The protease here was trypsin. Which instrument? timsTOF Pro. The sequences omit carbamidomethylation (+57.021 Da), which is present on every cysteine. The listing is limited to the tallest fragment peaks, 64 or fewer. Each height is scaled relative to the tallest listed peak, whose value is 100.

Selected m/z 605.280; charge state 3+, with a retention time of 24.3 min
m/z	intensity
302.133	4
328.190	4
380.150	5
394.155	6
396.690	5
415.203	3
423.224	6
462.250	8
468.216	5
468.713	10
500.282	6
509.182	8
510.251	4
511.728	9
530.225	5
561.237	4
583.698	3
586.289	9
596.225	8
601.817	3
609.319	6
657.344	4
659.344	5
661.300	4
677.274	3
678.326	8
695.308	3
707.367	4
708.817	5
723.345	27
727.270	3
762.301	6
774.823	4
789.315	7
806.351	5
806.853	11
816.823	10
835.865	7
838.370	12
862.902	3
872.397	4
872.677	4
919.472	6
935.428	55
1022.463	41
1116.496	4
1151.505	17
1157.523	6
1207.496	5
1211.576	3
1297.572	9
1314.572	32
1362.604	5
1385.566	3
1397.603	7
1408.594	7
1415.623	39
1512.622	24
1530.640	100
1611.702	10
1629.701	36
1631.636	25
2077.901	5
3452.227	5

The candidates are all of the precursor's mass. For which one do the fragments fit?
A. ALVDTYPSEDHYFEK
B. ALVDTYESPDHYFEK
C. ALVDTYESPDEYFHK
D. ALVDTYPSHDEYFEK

B fits best. Matched b and y ions per candidate: 9 for A, 13 for B, 11 for C and 7 for D.

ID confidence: firm, 99%
Ion assignments:
| m/z | ion |
|---|---|
| 1530.64 | y12 |
| 935.43 | y7 |
| 1022.46 | y8 |
| 1415.62 | y11 |
| 1629.70 | y13 |
| 1314.57 | y10 |
| 723.35 | y5 |
| 1512.62 | y12-H2O |
| 1151.51 | y9 |
| 838.37 | y6 |
| 806.85 | y13-NH3^2+ |
| 1611.70 | y13-H2O |
| 511.73 | y8^2+ |
| 586.29 | y4 |
| 1397.60 | y11-H2O |
| 423.22 | y3 |
| 806.35 | y13-H2O^2+ |
| 468.22 | y7^2+ |
| 328.19 | LVD internal |
| 862.90 | y14-H2O^2+ |